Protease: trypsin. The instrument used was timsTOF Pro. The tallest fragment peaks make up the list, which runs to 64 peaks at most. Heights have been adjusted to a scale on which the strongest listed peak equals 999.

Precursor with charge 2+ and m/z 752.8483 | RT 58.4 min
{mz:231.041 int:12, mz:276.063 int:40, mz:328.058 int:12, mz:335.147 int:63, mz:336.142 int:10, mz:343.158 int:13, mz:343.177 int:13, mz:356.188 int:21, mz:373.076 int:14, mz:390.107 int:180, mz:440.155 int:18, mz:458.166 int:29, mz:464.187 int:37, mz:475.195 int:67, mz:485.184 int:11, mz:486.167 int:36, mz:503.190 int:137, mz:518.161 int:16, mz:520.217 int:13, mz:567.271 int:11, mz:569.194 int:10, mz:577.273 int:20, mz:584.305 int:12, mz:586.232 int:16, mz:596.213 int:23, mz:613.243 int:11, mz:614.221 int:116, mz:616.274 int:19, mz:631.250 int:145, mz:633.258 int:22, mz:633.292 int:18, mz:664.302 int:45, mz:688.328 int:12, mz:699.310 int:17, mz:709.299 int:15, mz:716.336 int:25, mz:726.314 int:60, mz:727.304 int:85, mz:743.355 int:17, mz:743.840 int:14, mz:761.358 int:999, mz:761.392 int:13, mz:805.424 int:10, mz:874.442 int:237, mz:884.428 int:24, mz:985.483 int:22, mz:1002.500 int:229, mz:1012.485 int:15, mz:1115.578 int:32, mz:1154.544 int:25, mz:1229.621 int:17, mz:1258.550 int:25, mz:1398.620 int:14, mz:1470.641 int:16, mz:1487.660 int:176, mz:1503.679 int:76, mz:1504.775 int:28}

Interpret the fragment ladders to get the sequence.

Neutral mass 1503.682 Da (precursor m/z 752.8483, 2+).

In the y series, reading runs from the C-terminus and begins at water plus a proton (19.018):
y2 335.147: +316.129 = perhaps C(+57.02) + R (order unknown)
y3 464.187: +129.040 = E
y4 577.273: +113.086 = L/I
y5 664.302: +87.029 = S
y6 761.358: +97.056 = P
y7 874.442: +113.084 = L/I
y8 1002.500: +128.058 = Q
y9 1115.578: +113.078 = L/I
y10 1229.621: +114.043 = N
Last y ion to whole peptide (MH+): 275.07 = perhaps C(+57.02) + D (order unknown)

The b series is read from the N-terminus and starts from a proton (1.007):
b2 276.063: +275.056 = perhaps C(+57.02) + D (order unknown)
b3 390.107: +114.044 = N
b4 503.190: +113.083 = L/I
b5 631.250: +128.060 = Q

From these steps alone: [gap 275.056]NLQLPSLE[gap 316.129]. L = Leu or Ile.

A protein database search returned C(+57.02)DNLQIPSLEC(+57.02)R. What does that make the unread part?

Gap 275.056 -> C(+57.02)D (275.058)
Gap 316.129 -> C(+57.02)R (316.132)
The whole peptide comes to 1503.681 Da, against 1503.682 measured.

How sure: confident, 99%
Fragment annotation:
761.358,y6
874.442,y7
1002.500,y8
390.107,b3
631.250,b5
503.190,b4
614.221,b5-17
727.304,b6-17
475.195,a4
335.147,y2
726.314,b6-18
664.302,y5
276.063,b2
464.187,y3
486.167,b4-17
1115.578,y9
985.483,y8-17
356.188,internal NLQ
577.273,y4
1229.621,y10
743.355,y6-18
373.076,b3-17
743.840,p-18^2+
343.158,internal DNL
613.243,b5-18
485.184,b4-18